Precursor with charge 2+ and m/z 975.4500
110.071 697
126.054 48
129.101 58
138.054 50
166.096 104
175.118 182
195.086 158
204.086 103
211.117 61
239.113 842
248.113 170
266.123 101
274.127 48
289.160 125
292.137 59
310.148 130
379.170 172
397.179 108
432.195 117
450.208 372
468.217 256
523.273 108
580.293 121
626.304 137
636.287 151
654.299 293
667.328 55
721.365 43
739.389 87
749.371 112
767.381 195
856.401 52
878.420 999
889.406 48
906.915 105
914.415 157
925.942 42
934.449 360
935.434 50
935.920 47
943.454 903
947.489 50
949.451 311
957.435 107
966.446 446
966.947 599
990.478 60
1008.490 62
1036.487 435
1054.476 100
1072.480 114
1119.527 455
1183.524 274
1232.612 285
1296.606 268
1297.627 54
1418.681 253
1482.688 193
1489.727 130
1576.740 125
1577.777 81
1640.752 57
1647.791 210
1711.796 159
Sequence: HTASAWLM[Oxidation]SAPNSGPHNR
Match probability: 90%
Modifications: oxidation on M8
Chemical formula: C82H124N28O26S
Theoretical neutral mass: 1948.8962 Da
Mass error: -5.5 ppm
Backbone bonds with an ion: 15 of 17
Order not fixed by the main ion series: P11-N12, P15-H16
Peak assignments:
* 175.118 = y1+
* 289.160 = y2+
* 523.273 = y4+
* 580.293 = y5+
* 667.328 = y6+
* 878.420 = y8+
* 949.451 = y9+
* 1036.487 = y10+
* 1183.524 = y11+
* 1296.606 = y12+
* 1482.688 = y13+
* 1640.752 = y15+
* 1711.796 = y16+
* 856.401 = y16++
* 906.915 = y17++
* 239.113 = b2+
* 310.148 = b3+
* 397.179 = b4+
* 468.217 = b5+
* 654.299 = b6+
* 767.381 = b7+
* 914.415 = b8+
* 1072.480 = b10+
* 1119.527 = y11-CH4SO+
* 1232.612 = y12-CH4SO+
* 1418.681 = y13-CH4SO+
* 1489.727 = y14-CH4SO+
* 1647.791 = y16-CH4SO+
* 292.137 = b3-H2O+
* 379.170 = b4-H2O+
* 450.208 = b5-H2O+
* 636.287 = b6-H2O+
* 749.371 = b7-H2O+
* 1008.490 = b10-CH4SO+
* 1054.476 = b10-H2O+
* 211.117 = a2+
* 626.304 = a6+
* 739.389 = a7+
* 943.454 = p-CH4SO++
* 966.446 = p-H2O++
* 966.947 = p-NH3++
* 110.071 = imm. H

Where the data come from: Sample species: Homo sapiens. The sample: material: urine; clinical group: healthy; extract: protein fraction (ultrafiltration retentate, digested); fraction: fraction 7-9; method: LC-MS/MS, Q Exactive. These are HCD spectra.